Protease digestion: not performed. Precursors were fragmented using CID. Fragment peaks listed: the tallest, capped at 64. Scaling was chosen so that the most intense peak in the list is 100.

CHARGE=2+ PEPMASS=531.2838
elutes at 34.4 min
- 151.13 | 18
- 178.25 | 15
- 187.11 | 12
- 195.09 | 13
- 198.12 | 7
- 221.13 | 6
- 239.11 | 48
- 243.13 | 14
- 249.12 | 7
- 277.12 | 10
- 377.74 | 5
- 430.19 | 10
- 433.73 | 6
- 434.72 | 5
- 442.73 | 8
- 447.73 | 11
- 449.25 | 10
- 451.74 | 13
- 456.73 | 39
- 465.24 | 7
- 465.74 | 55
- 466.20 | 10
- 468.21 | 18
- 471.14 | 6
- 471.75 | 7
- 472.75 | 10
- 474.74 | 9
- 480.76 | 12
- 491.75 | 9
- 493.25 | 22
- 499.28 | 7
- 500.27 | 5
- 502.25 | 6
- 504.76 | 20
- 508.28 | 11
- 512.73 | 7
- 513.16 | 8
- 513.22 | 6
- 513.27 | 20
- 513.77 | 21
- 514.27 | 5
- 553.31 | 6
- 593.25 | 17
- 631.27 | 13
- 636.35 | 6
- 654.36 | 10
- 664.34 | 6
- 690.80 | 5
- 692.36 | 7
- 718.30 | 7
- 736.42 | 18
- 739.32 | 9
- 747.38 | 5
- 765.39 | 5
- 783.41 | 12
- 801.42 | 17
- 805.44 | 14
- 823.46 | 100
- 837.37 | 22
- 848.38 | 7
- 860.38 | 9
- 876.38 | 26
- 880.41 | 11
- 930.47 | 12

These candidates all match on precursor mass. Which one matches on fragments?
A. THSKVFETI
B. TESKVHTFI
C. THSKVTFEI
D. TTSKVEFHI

Pick C, THSKVTFEI. How many b and y ions does each candidate match? 7 for A, 4 for B, 9 for C and 3 for D.

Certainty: 0.99
What each peak is:
- TF-CO internal, 221.13
- b2, 239.11
- y2-H2O, 243.13
- TF internal, 249.12
- FE internal, 277.12
- b8-H2O++, 456.73
- b8++, 465.74
- y8-H2O++, 471.75
- y8++, 480.76
- b5, 553.31
- b6-H2O, 636.35
- b6, 654.36
- y6, 736.42
- b7-H2O, 783.41
- b7, 801.42
- y7-H2O, 805.44
- y7, 823.46
- b8, 930.47